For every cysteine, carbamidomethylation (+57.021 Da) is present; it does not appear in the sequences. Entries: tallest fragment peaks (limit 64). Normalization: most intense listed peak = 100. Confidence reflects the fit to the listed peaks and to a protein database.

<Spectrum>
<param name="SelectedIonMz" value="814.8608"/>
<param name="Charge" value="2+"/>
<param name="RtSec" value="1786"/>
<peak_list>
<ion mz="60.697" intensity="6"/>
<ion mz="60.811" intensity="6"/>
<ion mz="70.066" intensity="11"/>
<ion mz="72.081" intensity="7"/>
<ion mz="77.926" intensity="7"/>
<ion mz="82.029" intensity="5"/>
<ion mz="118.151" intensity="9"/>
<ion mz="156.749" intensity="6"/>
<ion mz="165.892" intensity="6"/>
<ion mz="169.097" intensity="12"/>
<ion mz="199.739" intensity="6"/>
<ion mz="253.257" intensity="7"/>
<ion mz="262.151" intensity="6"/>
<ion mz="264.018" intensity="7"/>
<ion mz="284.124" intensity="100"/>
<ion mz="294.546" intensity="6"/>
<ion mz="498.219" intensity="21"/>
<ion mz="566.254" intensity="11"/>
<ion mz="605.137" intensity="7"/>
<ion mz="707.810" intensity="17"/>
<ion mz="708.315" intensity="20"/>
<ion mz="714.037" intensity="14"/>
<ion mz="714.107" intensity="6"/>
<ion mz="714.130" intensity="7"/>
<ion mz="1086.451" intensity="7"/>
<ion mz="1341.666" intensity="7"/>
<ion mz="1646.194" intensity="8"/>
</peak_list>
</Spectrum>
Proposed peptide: VDPADPANENSQESR - 0.60
Neutral mass: 1627.707 Da
Peak annotations: 70.07 = immonium P, 72.08 = immonium V, 262.15 = y2, 284.12 = internal DPA, 498.22 = b5, 566.25 = y10++, 707.81 = y13++, 708.32 = y13++ isotope

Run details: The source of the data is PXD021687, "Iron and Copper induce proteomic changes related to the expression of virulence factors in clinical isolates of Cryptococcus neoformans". The sample material stems from Cryptococcus neoformans VNI. Recorded for this sample: strain: clinical isolate 2807 (VNI); material: cytoplasmic protein extract of yeast cells; medium: minimal medium. Protease: trypsin. Source instrument: Q Exactive HF.